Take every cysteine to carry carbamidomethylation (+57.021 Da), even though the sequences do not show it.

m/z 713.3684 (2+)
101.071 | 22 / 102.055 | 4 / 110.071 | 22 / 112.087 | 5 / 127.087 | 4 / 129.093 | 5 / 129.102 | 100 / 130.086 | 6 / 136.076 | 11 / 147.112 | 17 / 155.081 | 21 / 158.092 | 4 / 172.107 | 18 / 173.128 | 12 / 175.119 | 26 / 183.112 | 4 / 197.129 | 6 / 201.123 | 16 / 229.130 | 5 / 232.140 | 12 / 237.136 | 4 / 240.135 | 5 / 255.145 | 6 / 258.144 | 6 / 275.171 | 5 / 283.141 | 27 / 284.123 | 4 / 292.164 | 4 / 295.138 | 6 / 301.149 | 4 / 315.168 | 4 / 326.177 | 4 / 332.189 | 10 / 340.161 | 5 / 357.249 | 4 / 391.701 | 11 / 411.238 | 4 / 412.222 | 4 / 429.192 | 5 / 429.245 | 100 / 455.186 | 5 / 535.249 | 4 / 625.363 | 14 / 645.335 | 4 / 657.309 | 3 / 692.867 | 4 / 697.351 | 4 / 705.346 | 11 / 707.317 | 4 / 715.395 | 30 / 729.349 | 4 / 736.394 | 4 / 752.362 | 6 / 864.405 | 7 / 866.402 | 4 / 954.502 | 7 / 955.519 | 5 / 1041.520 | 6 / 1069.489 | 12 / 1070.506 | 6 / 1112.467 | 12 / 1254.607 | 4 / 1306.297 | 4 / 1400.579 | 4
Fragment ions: 147.112 = y1; 275.171 = y2; 332.189 = y3; 429.245 = y4; 625.363 = y6; 172.107 = b1; 229.130 = b2; 129.102 = y1-H2O; 130.086 = y1-NH3; 258.144 = y2-NH3; 315.168 = y3-NH3; 412.222 = y4-NH3; 736.394 = y7-H2O; 340.161 = b3-NH3; 455.186 = b4-NH3; 283.141 = internal-PGQ; 101.071 = imm. Q; 102.055 = imm. E
Interpretation: (+43.01)-KGQDSIEPVPGQK (99%)
Modified residues: carbamylation on the N-terminus | Molecular formula: C60H100N18O22 | Precursor error: -2.6 ppm | Protein match: Translation initiation factor eIF2B subunit gamma (EIF2B3, Q9NR50) | Residues: 134-146 | Species: Homo sapiens | Neutral mass: 1424.722 Da | Residues the ladder does not order: Q3-E7, P8-V9

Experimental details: Source organism: Homo sapiens. Conditions of this sample: material: lung tissue; clinical group: lung squamous cell carcinoma tumor; method: label-free LC-MS/MS, Q Exactive, basic reversed-phase fractionation; fraction: bRPLC fraction 10. Enzymatic digestion was performed using trypsin. Fragmentation mode: HCD.